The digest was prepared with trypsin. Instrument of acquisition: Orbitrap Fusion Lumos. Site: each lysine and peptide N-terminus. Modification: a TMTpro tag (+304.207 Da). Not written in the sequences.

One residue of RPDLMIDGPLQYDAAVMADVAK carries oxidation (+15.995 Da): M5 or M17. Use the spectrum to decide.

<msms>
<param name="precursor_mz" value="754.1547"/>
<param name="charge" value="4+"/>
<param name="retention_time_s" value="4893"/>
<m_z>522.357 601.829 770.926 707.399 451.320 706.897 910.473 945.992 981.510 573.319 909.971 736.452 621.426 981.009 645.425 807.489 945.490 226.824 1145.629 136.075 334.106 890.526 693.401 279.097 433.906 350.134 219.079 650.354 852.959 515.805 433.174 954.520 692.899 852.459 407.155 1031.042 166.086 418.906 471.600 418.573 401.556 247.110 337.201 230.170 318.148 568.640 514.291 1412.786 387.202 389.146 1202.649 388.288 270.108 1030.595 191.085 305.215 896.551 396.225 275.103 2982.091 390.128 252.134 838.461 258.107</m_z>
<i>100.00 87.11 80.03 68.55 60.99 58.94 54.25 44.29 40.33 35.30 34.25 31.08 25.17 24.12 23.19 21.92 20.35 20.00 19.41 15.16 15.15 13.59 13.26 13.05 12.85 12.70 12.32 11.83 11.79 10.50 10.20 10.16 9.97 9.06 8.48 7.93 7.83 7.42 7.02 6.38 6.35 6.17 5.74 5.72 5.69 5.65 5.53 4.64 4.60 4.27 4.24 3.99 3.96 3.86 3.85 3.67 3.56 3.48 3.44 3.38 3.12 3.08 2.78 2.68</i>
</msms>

The site turns out to be M17: RPDLMIDGPLQYDAAVM(+15.99)ADVAK. b8^2+ at 601.829, b10^2+ at 706.897 and b11^2+ at 770.926: consistent with M17, not with M5.

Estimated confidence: 99%
Ions assigned:
* 451.320 = y1
* 522.357 = y2
* 621.426 = y3
* 736.452 = y4
* 807.489 = y5
* 954.520 = y6
* 337.201 = b3^2+
* 1030.595 = b6
* 515.805 = b6^2+
* 1145.629 = b7
* 573.319 = b7^2+
* 1202.649 = b8
* 601.829 = b8^2+
* 650.354 = b9^2+
* 1412.786 = b10
* 706.897 = b10^2+
* 770.926 = b11^2+
* 852.459 = b12^2+
* 909.971 = b13^2+
* 945.490 = b14^2+
* 981.009 = b15^2+
* 890.526 = y6-CH4SO
* 191.085 = internal-M(+15.99)A-CO
* 219.079 = internal-M(+15.99)A
* 247.110 = internal-VM(+15.99)
* 258.107 = internal-DAA
* 270.108 = internal-DGP
* 279.097 = internal-YD
* 318.148 = internal-AVM(+15.99)
* 334.106 = internal-M(+15.99)AD
* 350.134 = internal-YDA
* 396.225 = internal-GPLQ
* 407.155 = internal-QYD
* 433.174 = internal-VM(+15.99)AD
* 136.075 = imm Y
* 305.215 = tag ion
* 707.399 = b10^2+ isotope
* 852.959 = b12^2+ isotope
* 910.473 = b13^2+ isotope
* 945.992 = b14^2+ isotope
* 981.510 = b15^2+ isotope